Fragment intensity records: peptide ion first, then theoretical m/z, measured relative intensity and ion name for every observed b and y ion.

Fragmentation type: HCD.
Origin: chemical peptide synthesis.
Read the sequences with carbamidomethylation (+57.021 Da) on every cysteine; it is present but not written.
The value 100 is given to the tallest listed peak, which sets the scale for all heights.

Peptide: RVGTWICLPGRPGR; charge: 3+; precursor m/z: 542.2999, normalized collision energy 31
[
175.119(1) y1
300.666(1) b5^2
320.188(1) y6^2
329.193(1) y3
357.208(1) b6^2
376.730(1) y7^2
414.246(1) b4
437.224(1) b7^2
456.745(1) y8^2
493.766(1) b8^2
513.287(1) y9^2
542.292(100) b9^2
600.325(1) b5
606.327(1) y10^2
639.369(2) y6
648.853(1) b11^2
685.362(1) y12^2
713.409(2) b6
725.890(1) b13^2
734.896(2) y13^2
752.453(1) y7
873.440(1) b7
912.483(1) y8
986.524(1) b8
]

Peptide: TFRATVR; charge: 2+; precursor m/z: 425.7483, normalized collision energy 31
[
175.119(100) y1
249.123(11) b2
274.187(7) y2
301.690(4) y5^2
375.235(20) y3
405.224(11) b3
446.272(46) y4
577.309(25) b5
602.373(2) y5
676.378(26) b6
]

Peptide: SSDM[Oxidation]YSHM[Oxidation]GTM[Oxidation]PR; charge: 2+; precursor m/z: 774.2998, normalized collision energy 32
[
272.172(27) y2
290.098(33) b3
437.134(57) b4
577.276(100) y5
629.754(20) y10^2
724.312(76) y6
824.288(25) b7
861.371(78) y7
948.403(54) y8
1111.466(19) y9
]

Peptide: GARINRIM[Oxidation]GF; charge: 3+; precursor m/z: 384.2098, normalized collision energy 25
[
129.066(1) b2
166.086(31) y1
223.108(16) y2
256.651(1) b5^2
285.167(2) b3
334.701(20) b6^2
370.143(2) y3
391.243(19) b7^2
464.761(57) b8^2
493.272(100) b9^2
511.782(3) y8^2
512.294(2) b5
547.300(1) y9^2
639.328(2) y5
]

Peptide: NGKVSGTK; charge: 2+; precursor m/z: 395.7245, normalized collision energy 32
[
147.113(38) y1
172.072(8) b2
248.160(12) y2
300.167(6) b3
305.182(18) y3
310.192(10) y6^2
338.703(39) y7^2
392.214(56) y4
399.235(10) b4
486.267(2) b5
491.282(100) y5
543.289(4) b6
619.377(21) y6
644.336(4) b7
676.399(49) y7
]

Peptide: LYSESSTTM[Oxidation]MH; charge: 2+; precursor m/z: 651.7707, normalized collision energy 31
[
156.077(22) y1
277.155(59) b2
287.117(13) y2
364.187(17) b3
405.660(1) y7^2
434.153(14) y3
470.181(2) y8^2
493.229(3) b4
513.697(1) y9^2
535.200(18) y4
580.261(1) b5
595.229(5) y10^2
636.248(17) y5
723.280(29) y6
810.312(54) y7
939.355(18) y8
1026.387(100) y9
1189.450(11) y10
]

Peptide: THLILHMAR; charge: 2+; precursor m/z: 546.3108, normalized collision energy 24
[
175.119(25) y1
239.114(100) b2
352.198(58) b3
377.197(16) y3
427.257(13) y7^2
465.282(21) b4
495.787(19) y8^2
514.255(29) y4
578.366(12) b5
627.340(40) y5
740.424(66) y6
853.508(89) y7
]

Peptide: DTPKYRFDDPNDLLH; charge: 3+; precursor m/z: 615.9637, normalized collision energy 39
[
156.077(100) y1
217.082(5) b2
269.161(16) y2
303.150(2) b5^2
354.687(1) y6^2
382.245(2) y3
497.272(2) y4
512.248(1) b8^2
569.762(2) b9^2
611.315(1) y5
618.288(1) b10^2
675.310(3) b11^2
702.831(4) y11^2
708.367(7) y6
732.823(3) b12^2
766.878(2) y12^2
815.405(1) y13^2
823.394(1) y7
1138.516(3) b9
1464.639(2) b12
]

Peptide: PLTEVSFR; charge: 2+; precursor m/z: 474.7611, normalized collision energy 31
[
175.119(6) y1
211.144(19) b2
312.192(4) b3
322.187(2) y2
409.219(8) y3
441.234(2) b4
508.288(20) y4
637.330(17) y5
738.378(100) y6
851.462(40) y7
]